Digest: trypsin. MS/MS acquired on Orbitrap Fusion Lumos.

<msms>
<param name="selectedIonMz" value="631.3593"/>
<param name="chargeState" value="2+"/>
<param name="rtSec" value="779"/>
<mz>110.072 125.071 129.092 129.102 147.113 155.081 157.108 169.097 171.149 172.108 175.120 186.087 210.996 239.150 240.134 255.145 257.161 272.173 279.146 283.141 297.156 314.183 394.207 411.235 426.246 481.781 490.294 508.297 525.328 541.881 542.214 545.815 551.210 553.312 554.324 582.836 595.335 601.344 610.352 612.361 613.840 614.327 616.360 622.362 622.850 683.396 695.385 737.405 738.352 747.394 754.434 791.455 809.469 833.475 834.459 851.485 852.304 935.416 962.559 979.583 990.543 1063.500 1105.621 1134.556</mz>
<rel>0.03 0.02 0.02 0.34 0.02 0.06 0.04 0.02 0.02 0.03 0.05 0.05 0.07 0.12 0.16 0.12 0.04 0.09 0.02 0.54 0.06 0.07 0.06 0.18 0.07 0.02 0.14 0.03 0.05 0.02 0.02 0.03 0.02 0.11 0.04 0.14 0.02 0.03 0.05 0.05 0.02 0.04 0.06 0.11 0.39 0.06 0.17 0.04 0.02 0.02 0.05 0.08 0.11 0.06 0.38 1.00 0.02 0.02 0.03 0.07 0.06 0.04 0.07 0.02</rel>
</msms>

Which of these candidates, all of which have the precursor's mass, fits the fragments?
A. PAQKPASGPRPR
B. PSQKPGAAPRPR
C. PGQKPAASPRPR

Choice C, PGQKPAASPRPR. Matched fragment ions of the b and y series: 9 for A, 8 for B and 17 for C.

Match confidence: 99%
Assignments: b2 = 155.081, y1-H2O = 157.108, int. PA = 169.097, y1 = 175.120, int. GQ = 186.087, int. PAA = 240.134, a3 = 255.145, int. QK = 257.161, y2 = 272.173, b3 = 283.141, int. GQK = 314.183, b4-NH3 = 394.207, b4 = 411.235, y8++ = 426.246, y9-NH3++ = 481.781, y9++ = 490.294, y4 = 525.328, y10-NH3++ = 545.815, y10++ = 554.324, y11++ = 582.836, y5-NH3 = 595.335, y5 = 612.361, precursor-H2O++ = 622.362, precursor-NH3++ = 622.850, y6 = 683.396, b8 = 737.405, y7 = 754.434, y8-H2O = 833.475, y8 = 851.485, y9-NH3 = 962.559, y9 = 979.583, b10 = 990.543